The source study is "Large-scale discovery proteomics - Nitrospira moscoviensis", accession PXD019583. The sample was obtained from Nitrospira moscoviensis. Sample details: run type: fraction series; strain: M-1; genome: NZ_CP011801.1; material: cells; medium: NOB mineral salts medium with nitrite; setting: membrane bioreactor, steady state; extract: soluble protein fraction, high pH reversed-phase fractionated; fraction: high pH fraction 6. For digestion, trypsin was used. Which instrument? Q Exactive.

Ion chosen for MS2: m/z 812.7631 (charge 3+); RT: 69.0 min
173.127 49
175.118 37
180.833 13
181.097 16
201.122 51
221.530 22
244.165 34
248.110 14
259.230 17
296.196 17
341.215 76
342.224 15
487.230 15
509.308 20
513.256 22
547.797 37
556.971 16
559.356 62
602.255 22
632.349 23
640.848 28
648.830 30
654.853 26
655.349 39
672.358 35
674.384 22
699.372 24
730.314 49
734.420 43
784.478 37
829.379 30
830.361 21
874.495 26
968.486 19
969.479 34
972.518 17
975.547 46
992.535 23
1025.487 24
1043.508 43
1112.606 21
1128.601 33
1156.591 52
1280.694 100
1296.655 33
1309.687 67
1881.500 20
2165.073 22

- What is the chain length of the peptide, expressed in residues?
  Its length is 23 residues.

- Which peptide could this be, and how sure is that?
  - RGSEGDQVLTIPAHTSLDLGTLR: 99%

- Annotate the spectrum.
  1280.694 → y12
341.215 → internal QVL
559.356 → y5
1156.591 → b11
201.122 → internal SL
173.127 → internal SL-CO
730.314 → b7
975.547 → y9
1043.508 → b10
547.797 → y10-H2O++
175.118 → y1
1128.601 → a11
829.379 → b8
640.848 → y12++
874.495 → y8
1025.487 → b10-H2O
632.349 → y12-NH3++
513.256 → b10-H2O++
602.255 → b6
674.384 → y6
1112.606 → y10
487.230 → b5

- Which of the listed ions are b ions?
  b5, b6, b7, b8, b10 and b11.

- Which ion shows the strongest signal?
  The identity of the m/z 1280.694 peak is y12: the last 12 residues (PAHTSLDLGTLR), charge 1+.

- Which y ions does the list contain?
  y1, y5, y6, y8, y9, y10 and y12.

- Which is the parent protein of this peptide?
  YcfA family protein (NITMOv2_4788, A0A0K2GJP0), residues 36 to 58.